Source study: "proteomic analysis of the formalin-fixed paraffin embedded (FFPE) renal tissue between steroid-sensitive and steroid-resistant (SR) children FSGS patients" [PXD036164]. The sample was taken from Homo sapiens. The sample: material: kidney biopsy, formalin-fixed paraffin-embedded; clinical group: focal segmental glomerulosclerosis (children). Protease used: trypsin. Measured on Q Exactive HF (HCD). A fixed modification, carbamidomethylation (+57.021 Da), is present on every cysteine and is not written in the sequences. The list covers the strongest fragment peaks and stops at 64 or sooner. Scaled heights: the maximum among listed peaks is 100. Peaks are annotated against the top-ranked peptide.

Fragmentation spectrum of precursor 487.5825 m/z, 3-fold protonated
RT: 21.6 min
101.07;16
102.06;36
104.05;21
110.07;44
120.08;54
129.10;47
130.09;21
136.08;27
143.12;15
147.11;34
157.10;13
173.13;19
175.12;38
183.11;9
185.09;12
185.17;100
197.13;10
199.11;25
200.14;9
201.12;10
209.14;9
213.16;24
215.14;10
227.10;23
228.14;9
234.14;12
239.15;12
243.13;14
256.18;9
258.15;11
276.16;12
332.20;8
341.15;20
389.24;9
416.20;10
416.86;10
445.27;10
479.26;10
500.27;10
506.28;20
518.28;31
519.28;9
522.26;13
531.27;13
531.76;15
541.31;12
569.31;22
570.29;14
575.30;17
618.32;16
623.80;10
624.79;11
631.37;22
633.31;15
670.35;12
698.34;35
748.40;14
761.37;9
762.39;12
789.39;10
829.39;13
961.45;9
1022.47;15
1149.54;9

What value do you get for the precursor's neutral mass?
Take the m/z, subtract 1.00728, multiply what remains by 3, and you get 1459.726 Da.

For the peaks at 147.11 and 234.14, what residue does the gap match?
The spacing of 87.03 matches serine (S), whose residue mass is 87.03.

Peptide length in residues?
A total of 12 residues.

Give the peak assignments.
147.11 -> y1+ +K, 234.14 -> y2+ +S, 633.31 -> y5+ +DFH, 761.37 -> y6+ +Q, 1022.47 -> y8+ +NF, 624.79 -> y10++ +PE, 416.86 -> y10+++, 213.16 -> b2+ +LV, 129.10 -> y1-H2O+, 130.09 -> y1-NH3+, 500.27 -> y4-H2O+, 185.17 -> a2+, 341.15 -> int PEN, 101.07 -> imm(Q), 102.06 -> imm(E), 110.07 -> imm(H), 120.08 -> imm(F)

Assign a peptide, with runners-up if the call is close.
1. LVPENFQDFHSK (99%)